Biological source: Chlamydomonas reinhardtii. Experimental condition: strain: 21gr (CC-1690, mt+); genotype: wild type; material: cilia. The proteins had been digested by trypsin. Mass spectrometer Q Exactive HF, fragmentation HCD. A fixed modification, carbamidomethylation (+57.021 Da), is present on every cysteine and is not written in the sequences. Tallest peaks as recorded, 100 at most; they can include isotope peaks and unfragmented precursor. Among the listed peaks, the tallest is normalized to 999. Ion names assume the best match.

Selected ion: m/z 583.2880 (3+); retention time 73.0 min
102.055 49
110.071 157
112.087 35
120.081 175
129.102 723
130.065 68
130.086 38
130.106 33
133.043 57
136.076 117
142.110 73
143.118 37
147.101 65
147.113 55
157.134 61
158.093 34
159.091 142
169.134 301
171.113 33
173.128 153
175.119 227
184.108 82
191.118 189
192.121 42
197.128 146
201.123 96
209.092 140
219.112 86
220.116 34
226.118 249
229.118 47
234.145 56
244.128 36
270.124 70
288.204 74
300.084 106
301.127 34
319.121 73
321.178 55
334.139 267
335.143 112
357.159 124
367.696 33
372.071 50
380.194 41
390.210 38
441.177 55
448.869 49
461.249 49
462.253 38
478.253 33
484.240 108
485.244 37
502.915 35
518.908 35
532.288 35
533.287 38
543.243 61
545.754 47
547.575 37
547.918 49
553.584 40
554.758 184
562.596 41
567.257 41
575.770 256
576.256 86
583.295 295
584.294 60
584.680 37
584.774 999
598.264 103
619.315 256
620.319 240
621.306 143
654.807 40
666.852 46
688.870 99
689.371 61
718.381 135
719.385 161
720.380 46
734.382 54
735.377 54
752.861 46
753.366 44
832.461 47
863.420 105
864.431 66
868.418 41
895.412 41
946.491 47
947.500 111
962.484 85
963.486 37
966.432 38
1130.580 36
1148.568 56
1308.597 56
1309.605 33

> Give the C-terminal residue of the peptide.
It is lysine (K).

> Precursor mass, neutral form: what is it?
The value is 1746.842 Da, the product of (m/z − 1.00728) and 3.

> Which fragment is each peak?
102.06 Imm-E, 110.07 Imm-H, 129.10 y1-18, 130.09 y1-17, 130.11 y1-18 13C, 133.04 Imm-C(cam), 136.08 Imm-Y, 147.11 y1, 159.09 Imm-W, 226.12 b2-18, 234.15 y2, 244.13 b2, 321.18 y3, 357.16 int PVC, 367.70 y6^2, 380.19 int ELH, 484.24 y4, 485.24 y4 13C, 621.31 y5, 654.81 y10^2, 734.38 y6, 752.86 y12^2, 753.37 y12^2 13C, 863.42 y7, 864.43 y7 13C, 868.42 b7-17, 962.48 y8, 963.49 y8 13C, 1130.58 y9-18, 1148.57 y9, 1308.60 y10, 1309.61 y10 13C

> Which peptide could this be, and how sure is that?
* DKPVCWVELHYSSK (prob. 99%)

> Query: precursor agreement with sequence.
Against the calculated m/z of 583.2873, the error is +1.3 ppm.

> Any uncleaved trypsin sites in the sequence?
No site was missed.

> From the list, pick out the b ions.
b2.